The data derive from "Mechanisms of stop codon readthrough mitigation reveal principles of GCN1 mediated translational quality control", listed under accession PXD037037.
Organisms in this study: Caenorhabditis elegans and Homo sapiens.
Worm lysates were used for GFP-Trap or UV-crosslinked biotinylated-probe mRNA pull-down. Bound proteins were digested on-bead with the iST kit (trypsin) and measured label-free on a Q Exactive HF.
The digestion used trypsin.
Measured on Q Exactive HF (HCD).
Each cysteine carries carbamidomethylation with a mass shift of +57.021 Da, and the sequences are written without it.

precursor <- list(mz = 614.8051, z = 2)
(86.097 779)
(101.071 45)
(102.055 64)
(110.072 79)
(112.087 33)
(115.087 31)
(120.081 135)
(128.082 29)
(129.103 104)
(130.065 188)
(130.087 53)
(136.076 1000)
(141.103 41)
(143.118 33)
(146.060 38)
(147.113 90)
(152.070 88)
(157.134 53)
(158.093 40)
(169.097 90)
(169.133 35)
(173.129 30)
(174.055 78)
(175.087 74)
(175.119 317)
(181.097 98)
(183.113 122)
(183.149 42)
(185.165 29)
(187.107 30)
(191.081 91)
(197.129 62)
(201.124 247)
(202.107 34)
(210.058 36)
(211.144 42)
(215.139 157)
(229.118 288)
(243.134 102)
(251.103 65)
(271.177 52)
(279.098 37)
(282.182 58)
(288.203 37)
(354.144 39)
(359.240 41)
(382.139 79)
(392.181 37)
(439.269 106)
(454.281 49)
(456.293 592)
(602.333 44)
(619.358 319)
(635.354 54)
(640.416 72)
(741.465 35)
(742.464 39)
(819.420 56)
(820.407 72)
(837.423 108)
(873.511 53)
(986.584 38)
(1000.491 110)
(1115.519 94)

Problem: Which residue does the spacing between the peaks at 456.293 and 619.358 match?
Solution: They sit 163.065 apart, and that matches tyrosine (Y) (residue mass 163.063).

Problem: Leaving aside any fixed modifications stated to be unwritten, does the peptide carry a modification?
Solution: Yes, namely dioxidation on W4.

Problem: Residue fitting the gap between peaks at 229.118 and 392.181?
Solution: That is a gap of 163.063, so it matches tyrosine (Y) (residue mass 163.063).

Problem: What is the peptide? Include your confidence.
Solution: LDYW(+31.99)YPAIR (fairly high)

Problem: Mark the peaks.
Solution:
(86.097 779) imm L/I
(101.071 45) unassigned
(102.055 64) unassigned
(110.072 79) unassigned
(112.087 33) imm R-NH3
(115.087 31) unassigned
(120.081 135) unassigned
(128.082 29) unassigned
(129.103 104) unassigned
(130.065 188) unassigned
(130.087 53) unassigned
(136.076 1000) imm Y
(141.103 41) PA-CO internal
(143.118 33) unassigned
(146.060 38) unassigned
(147.113 90) unassigned
(152.070 88) unassigned
(157.134 53) unassigned
(158.093 40) y1-NH3+
(169.097 90) PA internal
(169.133 35) unassigned
(173.129 30) unassigned
(174.055 78) unassigned
(175.087 74) unassigned
(175.119 317) y1+
(181.097 98) unassigned
(183.113 122) unassigned
(183.149 42) unassigned
(185.165 29) unassigned
(187.107 30) unassigned
(191.081 91) unassigned
(197.129 62) unassigned
(201.124 247) a2+
(202.107 34) unassigned
(210.058 36) unassigned
(211.144 42) unassigned
(215.139 157) unassigned
(229.118 288) b2+
(243.134 102) unassigned
(251.103 65) DY-CO internal
(271.177 52) y2-NH3+
(279.098 37) DY internal
(282.182 58) PAI internal
(288.203 37) y2+
(354.144 39) YW(+31.99)-CO internal
(359.240 41) y3+
(382.139 79) YW(+31.99) internal
(392.181 37) b3+
(439.269 106) y4-NH3+
(454.281 49) unassigned
(456.293 592) y4+
(602.333 44) y5-NH3+
(619.358 319) y5+
(635.354 54) unassigned
(640.416 72) unassigned
(741.465 35) unassigned
(742.464 39) unassigned
(819.420 56) unassigned
(820.407 72) y6-NH3+
(837.423 108) y6+
(873.511 53) unassigned
(986.584 38) unassigned
(1000.491 110) y7+
(1115.519 94) y8+

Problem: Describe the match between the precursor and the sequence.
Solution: Using the theoretical m/z of 614.8035, one obtains an error of +2.6 ppm.

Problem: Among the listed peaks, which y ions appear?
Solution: y1, y2, y3, y4, y5, y6, y7 and y8.

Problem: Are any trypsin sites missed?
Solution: Count: 0.

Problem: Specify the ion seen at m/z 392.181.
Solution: The peak at m/z 392.181 is the ion b3+, which here means the first 3 residues (LDY), charge 1+.